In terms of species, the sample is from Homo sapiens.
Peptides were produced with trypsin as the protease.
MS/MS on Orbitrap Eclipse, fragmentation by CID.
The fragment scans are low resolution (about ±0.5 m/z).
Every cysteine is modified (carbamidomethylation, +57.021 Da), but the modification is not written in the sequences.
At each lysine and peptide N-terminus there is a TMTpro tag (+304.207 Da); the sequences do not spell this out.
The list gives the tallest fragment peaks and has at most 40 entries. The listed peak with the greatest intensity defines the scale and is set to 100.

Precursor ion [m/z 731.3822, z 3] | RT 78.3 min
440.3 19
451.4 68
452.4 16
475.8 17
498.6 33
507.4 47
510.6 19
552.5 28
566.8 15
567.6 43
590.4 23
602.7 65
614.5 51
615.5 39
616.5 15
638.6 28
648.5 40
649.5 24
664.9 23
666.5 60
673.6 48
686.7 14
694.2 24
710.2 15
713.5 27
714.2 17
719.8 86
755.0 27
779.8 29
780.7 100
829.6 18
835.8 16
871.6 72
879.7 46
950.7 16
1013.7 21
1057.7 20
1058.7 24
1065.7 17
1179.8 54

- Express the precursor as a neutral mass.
  Result 2191.125 Da; calc: (m/z − 1.00728) × 3.

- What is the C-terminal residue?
  Residue: lysine (K).

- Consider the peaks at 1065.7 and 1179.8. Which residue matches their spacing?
  The gap is 114.1, which matches asparagine (N), residue mass 114.0.

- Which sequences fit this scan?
  LCAMVADNPSYNTK [99%]

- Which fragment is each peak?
  y1 = 451.4; y2 = 552.5; y3 = 666.5; y4 = 829.6; y6 = 1013.7; y6++ = 507.4; b4 = 780.7; b5 = 879.7; b5++ = 440.3; b6 = 950.7; b7 = 1065.7; b8 = 1179.8; b8++ = 590.4; b13++ = 871.6; b10-H2O++ = 673.6; b11-H2O++ = 755.0; y3-H2O or y9-H2O++ = 648.5; y1 isotope = 452.4

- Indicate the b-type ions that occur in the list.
  b4, b5, b6, b7, b8 and b13.

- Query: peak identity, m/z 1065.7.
  m/z 1065.7 is assigned as b7, that is, the first 7 residues (LCAMVAD), charge 1+.